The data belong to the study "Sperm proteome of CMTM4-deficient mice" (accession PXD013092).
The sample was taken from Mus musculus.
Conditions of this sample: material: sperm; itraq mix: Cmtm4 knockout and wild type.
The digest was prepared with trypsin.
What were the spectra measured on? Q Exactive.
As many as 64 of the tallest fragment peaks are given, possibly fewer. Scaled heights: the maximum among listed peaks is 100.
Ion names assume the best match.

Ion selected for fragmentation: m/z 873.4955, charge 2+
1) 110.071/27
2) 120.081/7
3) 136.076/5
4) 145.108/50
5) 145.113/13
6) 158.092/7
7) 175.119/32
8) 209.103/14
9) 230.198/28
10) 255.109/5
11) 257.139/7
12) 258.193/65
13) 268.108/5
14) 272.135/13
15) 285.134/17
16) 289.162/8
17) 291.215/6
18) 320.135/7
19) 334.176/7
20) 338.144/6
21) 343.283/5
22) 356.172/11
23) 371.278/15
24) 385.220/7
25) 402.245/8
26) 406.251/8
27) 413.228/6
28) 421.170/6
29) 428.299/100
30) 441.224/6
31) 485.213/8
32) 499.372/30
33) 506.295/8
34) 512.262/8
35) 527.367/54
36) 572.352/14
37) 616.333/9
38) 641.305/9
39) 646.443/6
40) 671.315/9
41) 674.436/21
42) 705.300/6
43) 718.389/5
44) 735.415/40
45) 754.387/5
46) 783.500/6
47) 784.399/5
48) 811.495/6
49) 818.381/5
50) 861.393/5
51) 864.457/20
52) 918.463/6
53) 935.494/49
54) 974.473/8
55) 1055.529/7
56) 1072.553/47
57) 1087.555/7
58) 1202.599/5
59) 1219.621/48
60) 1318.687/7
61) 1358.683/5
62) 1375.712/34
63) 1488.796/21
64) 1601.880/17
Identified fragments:
428.299: b3
258.193: b1
527.367: b4
145.108: cleaved tag
935.494: y8
1219.621: y10
1072.553: y9
735.415: y6
1375.712: y12
175.119: y1
499.372: a4
230.198: a1
110.071: imm. H
674.436: b5
1488.796: y13
864.457: y7
285.134: FH internal
371.278: b2
209.103: HA internal
572.352: y5
272.135: y2-NH3
356.172: FHA internal
616.333: b10^2+
402.245: y3
289.162: y2
485.213: FHAE internal
506.295: b8^2+
320.135: HAE-H2O internal
120.081: imm. F
257.139: FH-CO internal
334.176: YGL internal
1318.687: y11
385.220: y3-NH3
1055.529: y9-NH3
158.092: y1-NH3
646.443: a5
811.495: b6
338.144: HAE internal
421.170: AEYG internal
783.500: a6
441.224: GVFH internal
918.463: y8-NH3
136.076: imm. Y
1202.599: y10-NH3
718.389: y6-NH3
343.283: a2
1358.683: y12-NH3
Assignment: (+144.10)-LIGVFHAEYGLLNR
Confidence: firm, 99%
Molecular formula: C79[13C]3H128N21[15N]O20; Precursor mass error: +1.0 ppm; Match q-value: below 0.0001; Organism: Mus musculus